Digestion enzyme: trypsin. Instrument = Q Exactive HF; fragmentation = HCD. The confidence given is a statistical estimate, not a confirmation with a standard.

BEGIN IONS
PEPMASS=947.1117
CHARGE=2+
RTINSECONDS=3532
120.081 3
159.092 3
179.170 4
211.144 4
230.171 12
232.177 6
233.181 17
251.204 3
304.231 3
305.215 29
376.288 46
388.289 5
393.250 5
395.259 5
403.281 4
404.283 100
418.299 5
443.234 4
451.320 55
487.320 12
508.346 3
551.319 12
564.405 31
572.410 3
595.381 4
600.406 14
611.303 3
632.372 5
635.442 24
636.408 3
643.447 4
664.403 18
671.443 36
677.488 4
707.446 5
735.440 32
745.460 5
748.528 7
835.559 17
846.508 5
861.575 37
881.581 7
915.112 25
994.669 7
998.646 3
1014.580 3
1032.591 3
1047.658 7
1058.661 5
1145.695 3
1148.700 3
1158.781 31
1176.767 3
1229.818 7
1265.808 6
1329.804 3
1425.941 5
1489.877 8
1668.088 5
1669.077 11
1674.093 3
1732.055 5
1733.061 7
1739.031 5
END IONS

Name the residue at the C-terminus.
Lysine (K)

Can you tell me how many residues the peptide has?
The peptide has 12 residues.

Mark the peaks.
451.320 -> y1, 564.405 -> y2, 635.442 -> y3, 748.528 -> y4, 835.559 -> y5, 1158.781 -> y8, 1229.818 -> y9, 404.283 -> b1, 551.319 -> b2, 664.403 -> b3, 735.440 -> b4, 1058.661 -> b7, 1145.695 -> b8, 1329.804 -> b10, 1425.941 -> y11-64, 487.320 -> b2-64, 600.406 -> b3-64, 671.443 -> b4-64, 881.581 -> b6-64, 994.669 -> b7-64, 376.288 -> a1, 636.408 -> a3, 707.446 -> a4, 915.112 -> p-64(2+), 211.144 -> PL internal, 595.381 -> PLISIA internal, 305.215 -> tag ion

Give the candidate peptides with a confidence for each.
1. (tmtpro)-VM(ox)LAPLISIALK(tmtpro), probability 0.99

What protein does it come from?
Phosphoglucomutase-1 (PGM1, P36871), residues 534 to 545.

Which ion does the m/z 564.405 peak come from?
What appears at m/z 564.405 is y2, namely the last 2 residues (LK), charge 1+.

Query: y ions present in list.
y1, y2, y3, y4, y5, y8 and y9.